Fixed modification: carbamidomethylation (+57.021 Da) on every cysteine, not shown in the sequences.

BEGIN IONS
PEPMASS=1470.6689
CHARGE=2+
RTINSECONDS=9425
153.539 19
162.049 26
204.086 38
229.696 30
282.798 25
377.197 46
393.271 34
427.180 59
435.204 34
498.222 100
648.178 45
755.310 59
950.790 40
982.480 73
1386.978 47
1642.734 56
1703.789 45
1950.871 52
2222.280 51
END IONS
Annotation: y(3)+ 377.197 | y(8)+ 982.480 | b(4)+ 427.180 | b(5)+ 498.222 | b(7)+ 755.310
ID: [Gln->pyro-Glu]-QSEVAQEVNTMVSESADAVNQYTVAMR
Confidence: tentative

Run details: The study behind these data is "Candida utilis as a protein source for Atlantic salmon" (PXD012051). Sample species: Salmo salar. Sample conditions: material: blood plasma. Enzymatic digestion was performed using trypsin. Spectra from Q Exactive.